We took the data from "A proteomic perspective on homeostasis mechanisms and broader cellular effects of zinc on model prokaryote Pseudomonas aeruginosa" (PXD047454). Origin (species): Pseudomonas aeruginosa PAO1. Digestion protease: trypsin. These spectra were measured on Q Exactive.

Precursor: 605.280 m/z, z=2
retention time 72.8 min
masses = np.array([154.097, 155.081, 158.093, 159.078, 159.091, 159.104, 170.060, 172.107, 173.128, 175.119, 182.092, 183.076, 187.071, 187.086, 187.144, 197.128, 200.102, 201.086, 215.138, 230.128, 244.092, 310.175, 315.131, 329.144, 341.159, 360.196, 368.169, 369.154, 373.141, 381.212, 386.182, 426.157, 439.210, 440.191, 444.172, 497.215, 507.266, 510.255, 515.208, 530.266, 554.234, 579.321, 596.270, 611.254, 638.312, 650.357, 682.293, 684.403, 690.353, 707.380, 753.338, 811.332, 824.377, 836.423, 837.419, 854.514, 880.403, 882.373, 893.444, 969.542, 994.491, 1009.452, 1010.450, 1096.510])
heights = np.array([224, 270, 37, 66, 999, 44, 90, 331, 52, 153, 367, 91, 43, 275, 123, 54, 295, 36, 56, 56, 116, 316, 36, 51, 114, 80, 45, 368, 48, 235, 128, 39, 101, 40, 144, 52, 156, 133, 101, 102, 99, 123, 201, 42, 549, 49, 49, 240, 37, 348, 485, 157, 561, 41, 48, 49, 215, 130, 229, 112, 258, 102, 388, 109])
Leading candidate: QAWADGAEAYK (0.99)
Elemental formula: C54H76N14O18 | Taxon: Pseudomonas aeruginosa | Precursor neutral mass: 1208.545 Da | Stretches of unproven order: Q1-A2, G6-A7, Y10-K11
Matched peaks:
* 159.078 = internal AD-CO
* 159.091 = immonium W
* 172.107 = a2
* 182.092 = b2-H2O
* 183.076 = b2-NH3
* 187.071 = internal AD
* 200.102 = b2
* 201.086 = internal AE
* 244.092 = internal ADG
* 310.175 = y2
* 315.131 = internal ADGA
* 329.144 = internal GAEA
* 368.169 = b3-H2O
* 369.154 = b3-NH3
* 381.212 = y3
* 386.182 = b3
* 439.210 = b4-H2O
* 440.191 = b4-NH3
* 497.215 = y9-NH3++
* 510.255 = y4
* 554.234 = b5-H2O
* 596.270 = prec-H2O++
* 611.254 = b6-H2O
* 638.312 = y6
* 682.293 = b7-H2O
* 753.338 = y7
* 811.332 = b8-H2O
* 824.377 = y8
* 882.373 = b9-H2O
* 1010.450 = y9